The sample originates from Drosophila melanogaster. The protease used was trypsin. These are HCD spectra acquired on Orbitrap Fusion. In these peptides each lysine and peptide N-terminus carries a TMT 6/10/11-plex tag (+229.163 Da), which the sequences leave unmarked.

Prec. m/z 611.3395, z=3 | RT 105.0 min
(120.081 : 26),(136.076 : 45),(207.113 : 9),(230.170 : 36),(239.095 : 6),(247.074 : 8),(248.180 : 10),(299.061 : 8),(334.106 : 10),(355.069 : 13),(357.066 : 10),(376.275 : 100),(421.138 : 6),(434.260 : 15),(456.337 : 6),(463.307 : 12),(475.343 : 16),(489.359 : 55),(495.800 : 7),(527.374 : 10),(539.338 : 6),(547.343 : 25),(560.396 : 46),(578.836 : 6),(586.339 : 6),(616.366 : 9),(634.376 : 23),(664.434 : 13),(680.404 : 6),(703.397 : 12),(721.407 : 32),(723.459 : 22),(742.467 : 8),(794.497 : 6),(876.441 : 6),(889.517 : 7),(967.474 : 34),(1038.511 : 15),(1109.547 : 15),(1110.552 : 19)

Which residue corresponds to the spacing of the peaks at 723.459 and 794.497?
The observed gap, 71.038, agrees with the residue mass of alanine (A), 71.037.

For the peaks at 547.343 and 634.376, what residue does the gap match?
The match is serine (S): gap 87.033, residue mass 87.032.

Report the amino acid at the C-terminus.
Lysine (K)

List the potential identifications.
GFLSSMDAAYAIK
Reliability: near certain
Other candidates: n/a

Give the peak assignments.
376.28: y1+, 489.36: y2+, 560.40: y3+, 723.46: y4+, 794.50: y5+, 434.26: b2+, 547.34: b3+, 634.38: b4+, 721.41: b5+, 967.47: b7+, 1038.51: b8+, 1109.55: b9+, 616.37: b4-H2O+, 703.40: b5-H2O+, 247.07: internal-MD, 334.11: internal-SMD, 421.14: internal-SSMD, 120.08: imm. F, 136.08: imm. Y, 230.17: whole tag, 1110.55: b9+ isotope

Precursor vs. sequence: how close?
The calculated m/z is 611.3391, so the error is +0.6 ppm.